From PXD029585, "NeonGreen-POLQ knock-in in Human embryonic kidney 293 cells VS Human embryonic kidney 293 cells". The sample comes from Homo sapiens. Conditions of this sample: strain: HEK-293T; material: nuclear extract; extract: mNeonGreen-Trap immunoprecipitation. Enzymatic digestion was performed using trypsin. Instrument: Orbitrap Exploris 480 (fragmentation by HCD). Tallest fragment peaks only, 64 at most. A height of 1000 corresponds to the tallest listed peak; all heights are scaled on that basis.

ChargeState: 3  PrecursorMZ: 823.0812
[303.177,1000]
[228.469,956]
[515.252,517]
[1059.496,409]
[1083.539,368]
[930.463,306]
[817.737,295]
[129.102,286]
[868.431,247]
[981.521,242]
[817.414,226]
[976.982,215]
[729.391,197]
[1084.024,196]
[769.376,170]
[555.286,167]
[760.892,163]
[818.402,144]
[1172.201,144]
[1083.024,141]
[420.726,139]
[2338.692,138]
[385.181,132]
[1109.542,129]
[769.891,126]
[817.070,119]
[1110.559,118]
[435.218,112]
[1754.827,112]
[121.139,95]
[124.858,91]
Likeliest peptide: TTADRHSVIQNGKENSTIPDQR
Match probability: 0.90
Protein match: MAP/microtubule affinity-regulating kinase 3 (MARK3, P27448); Location: 514-535; Taxon: Homo sapiens; Order taken from the database: T1-S7, N11-K13, N15-S16, T17-I18, P19-D20, Q21-R22
Peaks accounted for: 303.18: y2, 385.18: b7²⁺, 515.25: y4, 555.29: b10²⁺, 729.39: y6, 769.38: b14²⁺, 817.07: parent-H2O³⁺, 817.41: parent-NH3³⁺, 868.43: b8, 930.46: y8, 976.98: b18²⁺, 981.52: b9, 1059.50: y9, 1083.02: b20²⁺